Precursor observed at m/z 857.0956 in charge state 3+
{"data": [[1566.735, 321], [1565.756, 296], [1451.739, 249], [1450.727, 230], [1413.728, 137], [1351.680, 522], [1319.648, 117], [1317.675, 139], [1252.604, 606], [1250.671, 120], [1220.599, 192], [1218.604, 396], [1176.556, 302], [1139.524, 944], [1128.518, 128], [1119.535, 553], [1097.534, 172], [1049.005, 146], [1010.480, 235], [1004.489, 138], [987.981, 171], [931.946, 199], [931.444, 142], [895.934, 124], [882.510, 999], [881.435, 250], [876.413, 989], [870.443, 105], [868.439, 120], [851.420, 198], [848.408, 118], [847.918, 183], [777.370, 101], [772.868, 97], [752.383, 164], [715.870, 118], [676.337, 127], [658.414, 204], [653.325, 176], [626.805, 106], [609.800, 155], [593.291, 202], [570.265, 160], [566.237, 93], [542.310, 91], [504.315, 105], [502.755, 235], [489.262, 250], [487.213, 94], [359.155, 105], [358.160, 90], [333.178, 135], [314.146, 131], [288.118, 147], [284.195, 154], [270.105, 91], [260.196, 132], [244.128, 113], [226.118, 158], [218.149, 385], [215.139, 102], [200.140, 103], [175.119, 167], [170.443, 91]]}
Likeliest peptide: not identified
Neutral mass: 2568.265 Da

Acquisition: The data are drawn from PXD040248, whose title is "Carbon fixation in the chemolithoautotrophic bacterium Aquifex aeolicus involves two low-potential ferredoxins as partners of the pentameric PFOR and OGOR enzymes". Sample origin: Aquifex aeolicus. Conditions of this sample: strain: VF5; material: cells; medium: SME mineral medium with thiosulfate under H2/CO2; time: late exponential phase; extract: total protein extract (5% SDS), S-Trap digestion. Proteins were cut into peptides with trypsin. Acquisition details: instrument Q Exactive, fragmentation HCD.